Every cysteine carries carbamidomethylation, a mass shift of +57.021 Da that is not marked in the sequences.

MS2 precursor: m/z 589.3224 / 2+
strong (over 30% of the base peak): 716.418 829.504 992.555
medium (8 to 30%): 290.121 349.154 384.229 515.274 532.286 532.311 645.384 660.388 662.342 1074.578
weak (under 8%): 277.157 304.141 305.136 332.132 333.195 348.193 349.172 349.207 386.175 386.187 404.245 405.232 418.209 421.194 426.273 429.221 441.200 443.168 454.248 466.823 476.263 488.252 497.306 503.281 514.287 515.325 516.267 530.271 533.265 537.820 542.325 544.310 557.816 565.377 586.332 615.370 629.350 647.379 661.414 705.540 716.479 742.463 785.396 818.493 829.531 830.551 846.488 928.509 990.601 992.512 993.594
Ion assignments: 333.20 = y2+ +WK, 532.29 = y4+ +QA, 645.38 = y5+ +L, 716.42 = y6+ +A, 829.50 = y7+ +I, 992.56 = y8+ +Y, 532.31 = y9++ +A, 349.15 = b3+ +NAY, 533.27 = b5+ +IA, 332.13 = b3-NH3+, 515.27 = b5-H2O+, 277.16 = internal YI, 348.19 = internal AYI, 384.23 = internal ALQA, 386.19 = internal QAW, 426.27 = internal IALQ
Proposed peptide: NAYIALQAWK [99%]
Modified residues: none; Formula: C56H84N14O14; Calculated monoisotopic mass: 1176.6291 Da; Precursor mass error: +0.9 ppm; Observed mass: 1176.630 Da; Residues the ladder does not order: Q7-A8, W9-K10

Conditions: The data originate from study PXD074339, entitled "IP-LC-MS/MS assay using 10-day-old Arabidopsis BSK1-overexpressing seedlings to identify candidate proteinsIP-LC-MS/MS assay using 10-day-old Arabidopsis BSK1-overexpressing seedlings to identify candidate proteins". In terms of species, the sample is from Arabidopsis thaliana. Sample conditions: material: seedlings; time: 10 days; extract: anti-GFP immunoprecipitation. Enzyme used for proteolysis: trypsin. Instrument and fragmentation method: timsTOF Pro, CID.